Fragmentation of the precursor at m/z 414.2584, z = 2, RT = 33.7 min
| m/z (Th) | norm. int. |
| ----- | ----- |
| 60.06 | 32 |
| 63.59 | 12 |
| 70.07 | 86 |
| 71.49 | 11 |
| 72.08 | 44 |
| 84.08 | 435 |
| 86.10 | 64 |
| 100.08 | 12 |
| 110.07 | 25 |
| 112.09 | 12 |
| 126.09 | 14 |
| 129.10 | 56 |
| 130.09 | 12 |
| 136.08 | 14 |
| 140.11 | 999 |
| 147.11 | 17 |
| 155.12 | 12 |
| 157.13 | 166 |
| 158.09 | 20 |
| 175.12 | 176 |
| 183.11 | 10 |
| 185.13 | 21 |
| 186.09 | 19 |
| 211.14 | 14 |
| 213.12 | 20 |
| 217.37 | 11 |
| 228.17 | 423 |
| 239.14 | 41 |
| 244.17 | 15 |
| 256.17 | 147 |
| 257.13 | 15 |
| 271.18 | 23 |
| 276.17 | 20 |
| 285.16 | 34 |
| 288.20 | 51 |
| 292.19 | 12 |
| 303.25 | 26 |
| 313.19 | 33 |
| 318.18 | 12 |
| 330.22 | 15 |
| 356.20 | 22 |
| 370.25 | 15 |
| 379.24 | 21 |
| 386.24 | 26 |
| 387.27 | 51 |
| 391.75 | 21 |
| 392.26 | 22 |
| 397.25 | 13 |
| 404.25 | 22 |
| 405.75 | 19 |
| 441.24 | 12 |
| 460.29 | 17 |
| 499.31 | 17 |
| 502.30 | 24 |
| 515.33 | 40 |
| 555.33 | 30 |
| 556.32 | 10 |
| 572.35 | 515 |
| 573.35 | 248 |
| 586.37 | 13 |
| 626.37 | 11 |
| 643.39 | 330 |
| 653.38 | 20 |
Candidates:
  K[Propionyl]AGQVIR, probability 85%
  none of these, probability 15%
Modified residues: propionylation on K1
Intensity explained: 49%
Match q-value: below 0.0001
Source protein: Rab GDP dissociation inhibitor alpha (GDI1, P31150)
Neutral mass: 826.502 Da
Residues the ladder does not order: none
Peak identities:
72.08	Imm-V
86.10	Imm-L/I
112.09	Imm-R-17
157.13	a1
158.09	y1-17
175.12	y1
186.09	int. GQ
228.17	a2
239.14	b2-17
256.17	b2
257.13	int. AGQ
271.18	y2-17
285.16	int. GQV
288.20	y2
313.19	b3
356.20	int. AGQV
370.25	y3-17
387.27	y3
405.75	prec-17^2+
441.24	b4
515.33	y4
555.33	y5-17
572.35	y5
626.37	y6-17
643.39	y6

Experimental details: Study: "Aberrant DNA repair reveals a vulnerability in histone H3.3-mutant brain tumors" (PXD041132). Sample organism: Homo sapiens. Experimental condition: strain: U2OS; material: cells (histone gel bands from total extract). Proteolytic enzyme: trypsin. Instrument: Q Exactive HF (fragmentation by HCD).